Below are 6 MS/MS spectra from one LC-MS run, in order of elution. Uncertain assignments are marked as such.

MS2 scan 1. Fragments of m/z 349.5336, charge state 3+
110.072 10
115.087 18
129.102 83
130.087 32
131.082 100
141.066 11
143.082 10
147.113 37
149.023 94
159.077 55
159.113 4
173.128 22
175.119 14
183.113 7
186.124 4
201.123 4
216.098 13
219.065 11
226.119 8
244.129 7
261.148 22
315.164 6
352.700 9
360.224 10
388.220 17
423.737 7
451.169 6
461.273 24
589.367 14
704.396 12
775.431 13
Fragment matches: 147.113 y1, 360.224 y3, 461.273 y4, 589.367 y5, 704.396 y6, 352.700 y6++, 775.431 y7, 388.220 y7++, 423.737 y8++, 201.123 b2, 129.102 y1-H2O, 130.087 y1-NH3, 183.113 b2-H2O, 173.128 a2, 315.164 internal ADK
Call: LSAADKTNVK
Posterior probability: 0.99
Could also be: n/a

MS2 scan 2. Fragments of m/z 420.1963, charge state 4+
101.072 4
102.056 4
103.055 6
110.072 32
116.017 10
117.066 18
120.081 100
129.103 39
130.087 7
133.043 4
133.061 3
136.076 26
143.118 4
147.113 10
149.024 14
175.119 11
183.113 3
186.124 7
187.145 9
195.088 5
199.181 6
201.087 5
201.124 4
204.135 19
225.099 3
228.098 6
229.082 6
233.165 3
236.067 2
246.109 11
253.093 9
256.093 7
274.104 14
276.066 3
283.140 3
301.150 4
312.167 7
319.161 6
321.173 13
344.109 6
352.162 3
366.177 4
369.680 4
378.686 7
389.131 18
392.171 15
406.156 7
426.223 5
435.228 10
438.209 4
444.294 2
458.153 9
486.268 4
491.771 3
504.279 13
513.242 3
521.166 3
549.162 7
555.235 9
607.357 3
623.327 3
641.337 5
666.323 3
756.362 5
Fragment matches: 147.113 y1, 204.135 y2, 319.161 y3, 504.279 y5, 641.337 y6, 321.173 y6++, 756.362 y7, 378.686 y7++, 435.228 y8++, 491.771 y9++, 274.104 b2, 389.131 b3, 549.162 b4, 129.103 y1-H2O, 130.087 y1-NH3, 186.124 y2-H2O, 301.150 y3-H2O, 486.268 y5-H2O, 623.327 y6-H2O, 312.167 y6-H2O++, 369.680 y7-H2O++, 426.223 y8-H2O++, 256.093 b2-H2O, 117.066 a1, 246.109 a2, 521.166 a4, 195.088 internal HG, 225.099 internal DH-CO, 253.093 internal DH, 276.066 internal DC(cam), 366.177 internal LDH, 438.209 internal DHGK, 102.056 imm. E, 110.072 imm. H, 120.081 imm. F, 133.043 imm. C(cam)
Call: (cam)-SEDC(cam)FILDHGKDGK
Posterior probability: 0.65
Could also be: SE(cam)DC(cam)FILDHGKDGK - 0.05
The doubt is over which residue is modified.

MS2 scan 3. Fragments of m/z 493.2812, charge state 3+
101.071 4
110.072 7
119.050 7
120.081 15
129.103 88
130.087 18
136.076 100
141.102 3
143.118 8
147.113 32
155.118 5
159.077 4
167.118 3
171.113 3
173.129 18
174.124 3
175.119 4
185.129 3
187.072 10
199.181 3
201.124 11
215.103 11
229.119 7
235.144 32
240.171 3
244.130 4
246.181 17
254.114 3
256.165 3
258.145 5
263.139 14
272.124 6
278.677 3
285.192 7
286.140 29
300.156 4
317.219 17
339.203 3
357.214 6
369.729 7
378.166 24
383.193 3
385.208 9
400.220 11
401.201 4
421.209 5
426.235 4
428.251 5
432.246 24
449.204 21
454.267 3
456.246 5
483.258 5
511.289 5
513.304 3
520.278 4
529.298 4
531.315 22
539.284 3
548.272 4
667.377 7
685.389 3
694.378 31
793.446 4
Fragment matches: 147.113 y1, 246.181 y2, 317.219 y3, 432.246 y4, 531.315 y5, 694.378 y6, 793.446 y7, 285.192 b2, 400.220 b3, 513.304 b4, 685.389 b6, 130.087 y1-NH3, 383.193 b3-NH3, 667.377 b6-H2O, 129.103 a1, 143.118 internal AV-CO, 159.077 internal DA-CO, 171.113 internal AV, 173.129 internal TV-CO, 185.129 internal LA, 187.072 internal DA, 201.124 internal TV, 215.103 internal VD, 229.119 internal DL, 235.144 internal VY-CO, 244.130 internal KD, 263.139 internal VY, 286.140 internal VDA, 300.156 internal DLA, 357.214 internal KDL, 378.166 internal YVD, 385.208 internal VDAV, 401.201 internal DLAT, 428.251 internal KDLA, 449.204 internal YVDA, 136.076 imm. Y
Call: (cam)-VKDLATVYVDAVK
Posterior probability: 0.60
Could also be: VK(cam)DLATVYVDAVK - 0.15
The doubt is over which residue is modified.

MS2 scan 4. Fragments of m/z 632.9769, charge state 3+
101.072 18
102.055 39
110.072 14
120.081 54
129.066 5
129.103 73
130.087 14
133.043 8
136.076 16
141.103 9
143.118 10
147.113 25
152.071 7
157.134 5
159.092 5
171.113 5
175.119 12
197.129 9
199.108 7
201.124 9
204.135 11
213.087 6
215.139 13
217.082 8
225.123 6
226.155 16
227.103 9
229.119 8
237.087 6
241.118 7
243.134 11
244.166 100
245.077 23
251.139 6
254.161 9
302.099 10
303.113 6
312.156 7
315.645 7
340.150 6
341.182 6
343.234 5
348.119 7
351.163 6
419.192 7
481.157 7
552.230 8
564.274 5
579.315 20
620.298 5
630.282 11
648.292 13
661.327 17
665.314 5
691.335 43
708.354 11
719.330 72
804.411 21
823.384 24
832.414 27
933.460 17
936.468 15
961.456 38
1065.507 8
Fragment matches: none
Call: none found

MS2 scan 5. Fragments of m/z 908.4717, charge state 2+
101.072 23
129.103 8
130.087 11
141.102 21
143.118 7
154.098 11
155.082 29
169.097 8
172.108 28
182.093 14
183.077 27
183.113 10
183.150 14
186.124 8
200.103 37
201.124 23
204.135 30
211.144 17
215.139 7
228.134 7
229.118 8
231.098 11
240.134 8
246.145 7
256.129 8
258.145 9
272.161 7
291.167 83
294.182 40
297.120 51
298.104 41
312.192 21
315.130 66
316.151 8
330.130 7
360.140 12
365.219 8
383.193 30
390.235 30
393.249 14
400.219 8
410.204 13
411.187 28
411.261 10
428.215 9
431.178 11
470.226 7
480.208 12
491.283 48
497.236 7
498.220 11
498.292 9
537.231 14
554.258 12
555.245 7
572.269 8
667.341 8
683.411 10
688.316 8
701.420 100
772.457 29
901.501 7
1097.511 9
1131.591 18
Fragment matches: none
Call: no reliable match

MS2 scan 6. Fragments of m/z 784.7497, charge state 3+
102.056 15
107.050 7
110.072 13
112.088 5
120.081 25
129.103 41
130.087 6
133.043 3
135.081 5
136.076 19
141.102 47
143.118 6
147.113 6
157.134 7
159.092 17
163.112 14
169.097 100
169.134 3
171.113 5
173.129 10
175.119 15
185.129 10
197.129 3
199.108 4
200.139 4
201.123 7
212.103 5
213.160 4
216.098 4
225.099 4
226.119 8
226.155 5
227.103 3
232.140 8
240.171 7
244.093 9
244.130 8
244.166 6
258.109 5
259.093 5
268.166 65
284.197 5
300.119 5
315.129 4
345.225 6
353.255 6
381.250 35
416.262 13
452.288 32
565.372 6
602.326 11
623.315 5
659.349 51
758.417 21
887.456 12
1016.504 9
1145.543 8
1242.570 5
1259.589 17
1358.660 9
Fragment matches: 175.119 y1, 232.140 y2, 345.225 y3, 416.262 y4, 602.326 y6, 659.349 y7, 758.417 y8, 887.456 y9, 1016.504 y10, 1145.543 y11, 1259.589 y12, 1358.660 y13, 169.097 b2, 268.166 b3, 381.250 b4, 452.288 b5, 565.372 b6, 1242.570 y12-NH3, 141.102 a2, 240.171 a3, 353.255 a4, 143.118 internal AV-CO, 157.134 internal LA-CO, 171.113 internal AV, 185.129 internal LA, 213.160 internal VL, 216.098 internal NE-CO, 244.093 internal NE, 244.130 internal DK, 258.109 internal GEA, 259.093 internal EE, 284.197 internal AVL, 315.129 internal GGEA, 102.056 imm. E, 112.088 imm. R-NH3, 159.092 imm. W
Call: (+26)-AAVLALWDKVNEEEVGGEALGR
Posterior probability: 0.90
Could also be: n/a

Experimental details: The sample analysed here came from Equus caballus. Protease for the digest: trypsin. Instrument of acquisition: Q Exactive.